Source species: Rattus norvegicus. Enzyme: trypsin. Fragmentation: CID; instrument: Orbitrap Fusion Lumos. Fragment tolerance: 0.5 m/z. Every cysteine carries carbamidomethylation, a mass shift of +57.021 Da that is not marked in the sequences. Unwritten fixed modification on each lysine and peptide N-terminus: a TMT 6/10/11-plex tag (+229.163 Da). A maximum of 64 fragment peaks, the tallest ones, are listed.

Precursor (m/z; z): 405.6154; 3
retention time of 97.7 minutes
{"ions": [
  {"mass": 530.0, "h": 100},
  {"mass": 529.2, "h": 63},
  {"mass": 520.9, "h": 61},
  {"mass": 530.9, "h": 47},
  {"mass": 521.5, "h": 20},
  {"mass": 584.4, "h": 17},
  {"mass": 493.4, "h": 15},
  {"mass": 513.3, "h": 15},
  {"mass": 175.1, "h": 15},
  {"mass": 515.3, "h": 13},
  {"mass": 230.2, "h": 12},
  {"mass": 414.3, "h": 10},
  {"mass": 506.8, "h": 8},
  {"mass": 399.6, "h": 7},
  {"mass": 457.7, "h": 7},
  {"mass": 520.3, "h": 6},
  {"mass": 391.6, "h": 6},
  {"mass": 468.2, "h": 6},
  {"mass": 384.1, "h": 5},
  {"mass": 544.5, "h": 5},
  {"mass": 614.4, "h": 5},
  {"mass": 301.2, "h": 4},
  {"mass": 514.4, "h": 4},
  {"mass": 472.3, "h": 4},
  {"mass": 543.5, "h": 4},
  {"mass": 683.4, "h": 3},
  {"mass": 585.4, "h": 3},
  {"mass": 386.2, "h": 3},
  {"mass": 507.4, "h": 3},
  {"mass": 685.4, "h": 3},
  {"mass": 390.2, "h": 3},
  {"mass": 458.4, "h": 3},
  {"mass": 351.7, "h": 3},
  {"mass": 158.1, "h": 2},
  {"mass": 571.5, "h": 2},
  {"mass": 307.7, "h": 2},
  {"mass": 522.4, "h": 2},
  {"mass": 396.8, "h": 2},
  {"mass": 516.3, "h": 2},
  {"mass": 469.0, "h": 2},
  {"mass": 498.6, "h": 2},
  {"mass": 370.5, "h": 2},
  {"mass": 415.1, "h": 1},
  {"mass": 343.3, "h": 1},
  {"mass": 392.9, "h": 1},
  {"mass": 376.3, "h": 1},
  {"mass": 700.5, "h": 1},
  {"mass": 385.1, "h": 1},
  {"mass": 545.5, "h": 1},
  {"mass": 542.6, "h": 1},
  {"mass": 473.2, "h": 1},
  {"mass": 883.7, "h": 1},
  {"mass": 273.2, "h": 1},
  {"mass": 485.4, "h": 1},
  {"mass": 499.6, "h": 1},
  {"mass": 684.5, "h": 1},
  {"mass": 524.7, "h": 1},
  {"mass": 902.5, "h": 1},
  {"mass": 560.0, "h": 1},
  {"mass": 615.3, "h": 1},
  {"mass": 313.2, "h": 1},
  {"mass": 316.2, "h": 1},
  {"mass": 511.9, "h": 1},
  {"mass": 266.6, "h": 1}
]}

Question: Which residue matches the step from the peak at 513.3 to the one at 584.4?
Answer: The gap is 71.1, which matches alanine (A), residue mass 71.0.

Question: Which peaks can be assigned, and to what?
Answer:
* 175.1 = y1
* 351.7 = y4^2
* 301.2 = b1
* 414.3 = b2
* 513.3 = b3
* 584.4 = b4
* 683.4 = b5
* 520.9 = b6^2
* 158.1 = y1-17
* 515.3 = y2-17
* 614.4 = y3-17
* 685.4 = y4-17
* 386.2 = a2
* 399.6 = prec-18^3
* 415.1 = b2 M+1
* 516.3 = y2-17 M+1
* 585.4 = b4 M+1
* 615.3 = y3-17 M+1
* 684.5 = b5 M+1

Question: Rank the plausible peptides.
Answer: ALVAVKR (almost certain, 99%)

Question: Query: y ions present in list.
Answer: y1 and y4.

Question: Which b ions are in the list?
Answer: b1, b2, b3, b4, b5 and b6.

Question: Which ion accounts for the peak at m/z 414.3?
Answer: Peak m/z 414.3 -> b2: the first 2 residues (AL), charge 1+.

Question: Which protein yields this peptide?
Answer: Electron transfer flavoprotein subunit beta (Etfb, Q68FU3), residues 6 to 12.